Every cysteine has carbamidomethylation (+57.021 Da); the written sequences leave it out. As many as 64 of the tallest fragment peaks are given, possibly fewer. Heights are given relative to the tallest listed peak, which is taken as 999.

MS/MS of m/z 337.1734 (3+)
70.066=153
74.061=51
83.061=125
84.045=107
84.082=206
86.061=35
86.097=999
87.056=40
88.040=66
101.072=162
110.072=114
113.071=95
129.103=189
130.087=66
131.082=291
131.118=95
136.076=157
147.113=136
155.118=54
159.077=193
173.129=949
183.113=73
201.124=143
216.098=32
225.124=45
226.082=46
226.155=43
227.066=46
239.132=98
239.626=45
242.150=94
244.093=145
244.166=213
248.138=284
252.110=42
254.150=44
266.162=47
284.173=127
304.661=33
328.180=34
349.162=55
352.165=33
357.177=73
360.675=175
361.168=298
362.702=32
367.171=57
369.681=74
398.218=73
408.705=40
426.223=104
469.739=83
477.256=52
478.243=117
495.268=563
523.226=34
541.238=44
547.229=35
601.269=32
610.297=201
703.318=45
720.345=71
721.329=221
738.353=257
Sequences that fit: {"ASIQDPNHK": 0.99}
PTMs: none | Formula: C42H68N14O15 | Error: -0.5 ppm | From protein: Eukaryotic translation initiation factor 2A (YGR054W, P53235) | Position in protein: 92-100 | Organism: Saccharomyces cerevisiae | Neutral mass: 1008.498 Da | Residues the ladder does not order: none
What each peak is:
- y1, 147.113
- y1(2+), 74.061
- y2, 284.173
- y3, 398.218
- y4, 495.268
- y4(2+), 248.138
- y5, 610.297
- y6, 738.353
- y6(2+), 369.681
- y7(2+), 426.223
- y8(2+), 469.739
- b2, 159.077
- y1-18, 129.103
- y1-17, 130.087
- y2-18, 266.162
- y4-18, 477.256
- y4-17, 478.243
- y4-17(2+), 239.626
- y6-18, 720.345
- y6-17, 721.329
- y6-18(2+), 360.675
- y6-17(2+), 361.168
- b3-18, 254.150
- a2, 131.082
- a3, 244.166
- internal SI-28, 173.129
- internal SI-18, 183.113
- internal SI, 201.124
- internal QD-28, 216.098
- internal IQ, 242.150
- internal QD, 244.093
- internal NH, 252.110
- internal PNH, 349.162
- internal IQD, 357.177
- imm. P, 70.066
- imm. Q-17, 84.045
- imm. K-17, 84.082
- imm. L/I, 86.097
- imm. N, 87.056
- imm. D, 88.040
- imm. Q, 101.072
- imm. H, 110.072

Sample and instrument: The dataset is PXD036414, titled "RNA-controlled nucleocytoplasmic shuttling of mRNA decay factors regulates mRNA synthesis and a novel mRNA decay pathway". Origin (species): Saccharomyces cerevisiae. Experimental condition: treatment: anti-FLAG pull-down (bait Xrn1-FLAG); extract: SDS-PAGE in-gel tryptic digest. The proteins underwent trypsin digestion. MS/MS on Q Exactive, fragmentation by HCD.